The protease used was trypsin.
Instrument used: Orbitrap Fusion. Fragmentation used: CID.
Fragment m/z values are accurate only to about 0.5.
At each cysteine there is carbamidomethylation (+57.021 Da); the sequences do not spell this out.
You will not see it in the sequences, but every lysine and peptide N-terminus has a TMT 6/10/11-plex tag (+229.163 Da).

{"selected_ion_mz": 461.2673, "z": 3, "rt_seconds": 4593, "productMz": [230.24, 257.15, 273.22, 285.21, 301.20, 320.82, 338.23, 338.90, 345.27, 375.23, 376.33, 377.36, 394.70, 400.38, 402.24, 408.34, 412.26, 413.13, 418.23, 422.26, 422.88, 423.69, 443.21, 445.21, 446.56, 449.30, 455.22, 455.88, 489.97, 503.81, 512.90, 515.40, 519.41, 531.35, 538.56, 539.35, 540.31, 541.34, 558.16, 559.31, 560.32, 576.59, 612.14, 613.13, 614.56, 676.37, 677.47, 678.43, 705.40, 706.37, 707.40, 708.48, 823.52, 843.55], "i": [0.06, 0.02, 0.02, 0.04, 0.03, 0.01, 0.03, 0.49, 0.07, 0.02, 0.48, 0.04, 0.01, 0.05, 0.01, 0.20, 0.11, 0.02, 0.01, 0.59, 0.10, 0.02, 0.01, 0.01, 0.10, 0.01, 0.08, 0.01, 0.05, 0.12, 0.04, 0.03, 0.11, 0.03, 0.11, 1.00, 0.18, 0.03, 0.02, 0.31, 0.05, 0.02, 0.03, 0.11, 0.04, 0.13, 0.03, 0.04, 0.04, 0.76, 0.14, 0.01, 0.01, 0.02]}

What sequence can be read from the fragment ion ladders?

For the precursor at m/z 461.2673 in charge state 3+, the neutral mass is 1380.780 Da.

y series, reading in from the C-terminus, initial value water plus a proton (19.018):
y1 376.33: +357.31 = K(+229.16)
y2 539.35: +163.02 = Y
y3 676.37: +137.02 = H
y4 823.52: +147.15 = F
Last y ion to whole peptide (MH+): 558.27 = a gap of unknown composition

b ladder from the N-terminus, baseline proton = 1.007:
b1 345.27: +344.26 = D with the terminal +229.16
b3 559.31: +214.04 = a gap that could be D + V, or L/I + T
b4 706.37: +147.06 = F
b5 843.55: +137.18 = H
Beyond the last b ion, up to the whole peptide (MH+, less water): 520.23 = a gap that could be K(+229.16) + Y

Sequence with mass gaps: D[214.04]FHYK.

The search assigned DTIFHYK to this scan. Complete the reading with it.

TI accounts for the 214.04 gap (calc. 214.132).
Its calculated mass is 1380.781 Da, and the precursor gives 1380.780.

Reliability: confident, 99%
What each peak is:
| m/z | ion |
|---|---|
| 338.90 | y3++ |
| 345.27 | b1 |
| 376.33 | y1 |
| 377.36 | y1 13C |
| 412.26 | y4++ |
| 422.26 | b5++ |
| 503.81 | b6++ |
| 519.41 | y6++ |
| 531.35 | a3 |
| 539.35 | y2 |
| 540.31 | y2 13C |
| 559.31 | b3 |
| 560.32 | b3 13C |
| 676.37 | y3 |
| 677.47 | y3 13C |
| 706.37 | b4 |
| 707.40 | b4 13C |
| 823.52 | y4 |
| 843.55 | b5 |